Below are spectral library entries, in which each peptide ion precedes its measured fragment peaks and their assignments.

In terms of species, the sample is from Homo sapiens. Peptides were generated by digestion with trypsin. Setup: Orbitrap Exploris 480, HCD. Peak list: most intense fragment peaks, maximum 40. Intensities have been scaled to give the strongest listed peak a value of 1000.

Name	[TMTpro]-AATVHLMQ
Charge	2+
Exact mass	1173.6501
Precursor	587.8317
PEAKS
110.071[1000] [H immonium]
647.404[477] [b4]
548.337[288] [b3]
392.735[146] [b5^2]
629.394[118] [b4-18]
147.076[89] [y1]
530.325[69] [b3-18]
619.410[69] [a4]
175.119[62]
447.288[61] [b2]
1019.576[55]
230.170[53]
418.298[51]
376.251[50] [b1]
251.150[49] [HL internal]
305.214[48] [whole tag]
374.215[48]
1018.575[47]
489.335[41]
223.155[39] [HL-28 internal]
433.273[35]
548.372[34]
451.320[32]
603.378[29]
278.117[29] [y2]
378.737[25]
784.464[25] [b5]
646.401[23]
217.137[21]
364.180[21]
504.311[21]
136.076[21]
1017.572[20]
475.320[20]
169.133[18]
390.303[16]
388.288[15]
547.330[15]
528.259[15] [y4]
520.341[15] [a3]
$$$$
Conf.: very strong

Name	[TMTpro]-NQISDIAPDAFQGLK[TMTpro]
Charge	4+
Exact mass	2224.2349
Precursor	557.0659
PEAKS
547.316[1000] [b2]
451.320[723] [y1]
621.425[509] [y3]
284.124[486] [APD internal]
120.081[460] [F immonium]
862.458[449] [b5]
213.087[423] [PD internal]
419.257[371] [b1]
436.284[292]
519.321[146] [a2]
564.404[141] [y2]
305.214[119] [whole tag]
230.170[109]
732.457[108] [y4-17]
660.398[104] [b3]
330.703[102]
749.484[98] [y4]
308.193[91]
316.150[87] [ISD internal]
274.161[87]
1046.579[84] [b7]
299.679[84]
403.197[80]
975.543[77] [b6]
431.192[73] [PDAF internal]
185.092[71] [PD-28 internal]
110.071[69]
201.123[68] [IS internal]
355.161[65] [APDA internal]
210.132[58]
896.552[57] [y5]
260.164[55]
203.066[52] [SD internal]
143.118[52]
546.312[51]
747.431[40] [b4]
385.187[40]
388.288[40]
218.645[40]
276.134[40] [FQ internal]
$$$$
Conf.: very strong

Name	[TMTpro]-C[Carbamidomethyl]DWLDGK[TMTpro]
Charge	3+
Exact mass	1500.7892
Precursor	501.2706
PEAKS
451.320[1000] [y1]
475.320[799]
362.236[741]
588.404[683]
418.299[556]
517.367[550]
120.081[548]
452.283[545]
305.215[435] [whole tag]
580.272[401] [b2]
230.170[360]
447.325[347]
522.357[340]
159.092[287] [W immonium]
774.468[258]
717.447[191]
451.281[186]
664.363[175]
888.511[162]
623.369[162] [y3]
424.288[154]
508.342[148] [y2]
390.304[144]
110.071[142]
175.119[132]
388.288[128]
316.023[127]
450.317[120]
136.076[110]
201.087[108]
213.087[102]
465.245[99] [b1]
860.516[84]
369.682[79]
598.389[79]
516.314[77]
423.285[76]
169.061[74]
445.066[73]
304.211[69]
$$$$
Conf.: strong